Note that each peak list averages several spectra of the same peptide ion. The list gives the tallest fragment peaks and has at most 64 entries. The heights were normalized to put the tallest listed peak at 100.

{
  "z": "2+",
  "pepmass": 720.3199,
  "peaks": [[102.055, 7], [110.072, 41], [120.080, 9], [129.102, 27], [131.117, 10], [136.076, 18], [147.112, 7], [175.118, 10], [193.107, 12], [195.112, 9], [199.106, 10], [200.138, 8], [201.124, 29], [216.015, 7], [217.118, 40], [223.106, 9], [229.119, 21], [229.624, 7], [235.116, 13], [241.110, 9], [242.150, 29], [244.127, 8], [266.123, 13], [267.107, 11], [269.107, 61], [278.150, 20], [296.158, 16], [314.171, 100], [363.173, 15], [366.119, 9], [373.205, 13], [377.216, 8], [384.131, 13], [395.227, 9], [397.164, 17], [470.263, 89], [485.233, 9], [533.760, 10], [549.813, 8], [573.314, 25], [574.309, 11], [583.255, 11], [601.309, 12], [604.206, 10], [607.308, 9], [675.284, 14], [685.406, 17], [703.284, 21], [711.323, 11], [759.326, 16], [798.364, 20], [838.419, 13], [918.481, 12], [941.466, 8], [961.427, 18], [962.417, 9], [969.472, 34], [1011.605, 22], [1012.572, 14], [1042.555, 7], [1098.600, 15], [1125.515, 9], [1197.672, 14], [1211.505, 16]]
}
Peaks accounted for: y1 +K at 147.112, y6 at 711.323, y7 +S at 798.364, y8 +Y at 961.427, y10 +SY at 1211.505, b2 +VE at 229.119, y1-H2O at 129.102, a2 at 201.124, Imm-E at 102.055, Imm-Y at 136.076, y8 isotope at 962.417
Best hit: VESYYSGEQSYK
ID confidence: 0.90
Could also be: none close
Modifications: none
Formula: C64H90N14O24
Calculated mass: 1438.6252 Da
Bonds covered: 5 of 11
Stretches of unproven order: V1-E2, S3-Y4, G7-Y11

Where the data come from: Derived from Escherichia coli. Note that fragmentation was by HCD.